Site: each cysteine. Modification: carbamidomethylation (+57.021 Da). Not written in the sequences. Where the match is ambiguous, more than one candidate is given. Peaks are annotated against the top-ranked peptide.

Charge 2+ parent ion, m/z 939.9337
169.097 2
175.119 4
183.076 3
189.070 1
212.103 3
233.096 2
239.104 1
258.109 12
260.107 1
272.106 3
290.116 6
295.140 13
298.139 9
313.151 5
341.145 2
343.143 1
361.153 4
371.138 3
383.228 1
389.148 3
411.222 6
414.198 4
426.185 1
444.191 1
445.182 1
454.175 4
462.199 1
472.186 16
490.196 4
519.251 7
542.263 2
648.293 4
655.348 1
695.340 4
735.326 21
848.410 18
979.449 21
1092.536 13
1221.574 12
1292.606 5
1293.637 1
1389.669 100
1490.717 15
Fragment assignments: [(175.119, "y1"), (519.251, "y4"), (648.293, "y5"), (735.326, "y6"), (848.410, "y7"), (979.449, "y8"), (1092.536, "y9"), (1221.574, "y10"), (1292.606, "y11"), (1389.669, "y12"), (695.340, "y12^2"), (1490.717, "y13"), (258.109, "b3"), (389.148, "b4"), (490.196, "b5"), (183.076, "b2-H2O"), (371.138, "b4-H2O"), (472.186, "b5-H2O"), (361.153, "a4"), (462.199, "a5"), (169.097, "int. PA"), (189.070, "int. GM"), (233.096, "int. MT"), (260.107, "int. AGM"), (272.106, "int. GMT-H2O"), (290.116, "int. GMT"), (298.139, "int. PAE"), (411.222, "int. PAEL"), (542.263, "int. PAELM"), (655.348, "int. PAELMI")]
Best candidate: EAGMTPAELMISESQER, high
Elemental formula: C76H127N21O30S2 | Theoretical neutral mass: 1877.8499 Da | Explained intensity: 89% | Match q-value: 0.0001 | From protein: Phosphoribosylformylglycinamidine synthase subunit PurL (purL, A0A060HNR8) | Residues: 298-314 | Precursor neutral mass: 1877.853 Da

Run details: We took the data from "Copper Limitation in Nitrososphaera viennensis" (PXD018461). The sample analysed here came from Nitrososphaera viennensis EN76. The sample: strain: EN76; material: cells; treatment: copper limitation (TETA chelator); time: 13 days; extract: TRIzol protein extract. The peptides come from proteins digested with trypsin. Recorded on Q Exactive Plus. Fragment m/z values are singly charged equivalents where a charge could be assigned, and as recorded otherwise.